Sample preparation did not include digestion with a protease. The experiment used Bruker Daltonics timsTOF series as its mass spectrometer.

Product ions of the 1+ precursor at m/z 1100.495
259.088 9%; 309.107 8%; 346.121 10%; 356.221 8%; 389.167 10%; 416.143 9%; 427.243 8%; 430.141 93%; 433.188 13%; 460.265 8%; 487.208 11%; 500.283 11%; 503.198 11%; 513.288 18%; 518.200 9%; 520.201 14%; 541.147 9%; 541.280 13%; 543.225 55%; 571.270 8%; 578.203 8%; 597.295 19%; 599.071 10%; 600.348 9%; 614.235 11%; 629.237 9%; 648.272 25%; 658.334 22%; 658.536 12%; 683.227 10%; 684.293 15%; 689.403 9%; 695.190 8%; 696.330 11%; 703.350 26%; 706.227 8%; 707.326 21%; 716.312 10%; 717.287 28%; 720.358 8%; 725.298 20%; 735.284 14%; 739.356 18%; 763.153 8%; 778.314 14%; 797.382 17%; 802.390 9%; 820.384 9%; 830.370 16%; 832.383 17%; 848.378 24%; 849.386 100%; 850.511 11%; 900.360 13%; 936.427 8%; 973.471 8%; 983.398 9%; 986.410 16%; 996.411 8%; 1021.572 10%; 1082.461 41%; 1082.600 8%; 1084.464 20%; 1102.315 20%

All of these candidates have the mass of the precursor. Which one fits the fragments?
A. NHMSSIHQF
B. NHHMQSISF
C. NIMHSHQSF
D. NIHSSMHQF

Answer: B, NHHMQSISF. Matching b and y ions: 1 for A, 6 for B, 1 for C and 0 for D.

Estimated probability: 99%
Matched peaks: 389.167 [b3], 520.201 [b4], 648.272 [b5], 717.287 [b6-H2O], 735.284 [b6], 820.384 [a7], 830.370 [b7-H2O], 832.383 [y7-NH3], 848.378 [b7], 849.386 [y7], 986.410 [y8], 1082.461 [precursor-H2O]